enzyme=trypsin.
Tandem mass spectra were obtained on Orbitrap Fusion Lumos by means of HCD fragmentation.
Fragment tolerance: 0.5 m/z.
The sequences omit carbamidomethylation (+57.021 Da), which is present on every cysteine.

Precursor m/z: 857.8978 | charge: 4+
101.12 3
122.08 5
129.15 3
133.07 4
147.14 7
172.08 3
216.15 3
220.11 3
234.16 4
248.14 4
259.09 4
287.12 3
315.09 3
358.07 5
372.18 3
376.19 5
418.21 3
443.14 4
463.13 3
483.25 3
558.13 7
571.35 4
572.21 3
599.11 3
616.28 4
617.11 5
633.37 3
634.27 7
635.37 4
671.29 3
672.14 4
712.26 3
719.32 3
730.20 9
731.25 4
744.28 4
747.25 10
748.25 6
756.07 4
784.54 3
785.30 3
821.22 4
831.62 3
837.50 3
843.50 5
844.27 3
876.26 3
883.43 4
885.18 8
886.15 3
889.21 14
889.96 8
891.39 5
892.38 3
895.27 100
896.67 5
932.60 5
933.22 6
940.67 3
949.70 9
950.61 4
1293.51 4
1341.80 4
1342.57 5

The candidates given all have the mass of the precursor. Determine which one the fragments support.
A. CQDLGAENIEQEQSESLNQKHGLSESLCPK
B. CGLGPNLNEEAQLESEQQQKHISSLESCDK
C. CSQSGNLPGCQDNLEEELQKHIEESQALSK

The answer is CSQSGNLPGCQDNLEEELQKHIEESQALSK, option C.

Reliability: 99%
Ion assignments: y1 147.14, y2 234.16, y4 418.21, y6 633.37, y8 891.39, y10++ 571.35, y15++ 885.18, y16++ 949.70, y23++ 1341.80, b2 248.14, b3 376.19, b4 463.13, b6 634.27, b7 747.25, b16++ 895.27, b23+++ 889.96, y1-H2O 129.15, y2-H2O 216.15, b7-NH3 730.20, b9-H2O 883.43, a1 133.07, a2 220.11, a7 719.32, y23-NH3+++ or y23-H2O+++ 889.21, b7-NH3 13C 731.25, y8 13C 892.38